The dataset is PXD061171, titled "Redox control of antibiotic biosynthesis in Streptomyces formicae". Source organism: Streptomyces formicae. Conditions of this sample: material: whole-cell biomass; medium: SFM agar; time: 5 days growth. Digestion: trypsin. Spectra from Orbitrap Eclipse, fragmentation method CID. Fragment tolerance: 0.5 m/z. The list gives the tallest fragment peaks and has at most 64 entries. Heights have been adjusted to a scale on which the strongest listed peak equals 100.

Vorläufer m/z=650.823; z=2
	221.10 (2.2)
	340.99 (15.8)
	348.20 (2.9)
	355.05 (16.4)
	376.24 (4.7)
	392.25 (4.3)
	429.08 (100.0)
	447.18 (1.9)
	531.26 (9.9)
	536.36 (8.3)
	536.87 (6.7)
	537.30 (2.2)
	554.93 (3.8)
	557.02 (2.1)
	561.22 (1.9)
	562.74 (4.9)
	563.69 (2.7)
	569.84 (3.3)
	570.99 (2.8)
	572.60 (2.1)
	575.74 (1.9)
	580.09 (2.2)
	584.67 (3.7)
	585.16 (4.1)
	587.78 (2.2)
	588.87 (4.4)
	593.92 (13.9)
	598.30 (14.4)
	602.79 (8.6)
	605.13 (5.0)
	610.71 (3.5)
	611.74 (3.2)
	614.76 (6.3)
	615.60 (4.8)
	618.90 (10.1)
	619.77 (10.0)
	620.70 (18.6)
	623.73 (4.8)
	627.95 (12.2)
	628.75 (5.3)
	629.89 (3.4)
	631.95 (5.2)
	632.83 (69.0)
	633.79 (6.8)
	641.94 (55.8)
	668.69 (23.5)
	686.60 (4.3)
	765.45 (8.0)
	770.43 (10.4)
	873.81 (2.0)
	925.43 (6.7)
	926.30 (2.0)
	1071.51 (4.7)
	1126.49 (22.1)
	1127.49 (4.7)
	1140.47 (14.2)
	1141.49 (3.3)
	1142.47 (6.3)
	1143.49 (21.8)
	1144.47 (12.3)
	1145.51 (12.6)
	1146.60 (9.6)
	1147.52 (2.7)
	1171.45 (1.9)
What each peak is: 531.26: y5, 765.45: y7 +PH, 925.43: y8 +C(cam), 376.24: b1 +(tmtpro)-A, 536.36: b2 +C(cam), 770.43: b4 +PH, 1126.49: b8, 641.94: precursor-H2O++, 926.30: y8 13C, 1127.49: b8 13C
Putative peptide: (tmtpro)-AC(cam)PHPSGDR
Est. probability: 98%
Modifications: a TMTpro tag on the N-terminus and carbamidomethylation on C2
Elemental formula: C47[13C]7H86N16[15N]2O17S
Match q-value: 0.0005
Order not fixed by the main ion series: P3-H4, P5-D8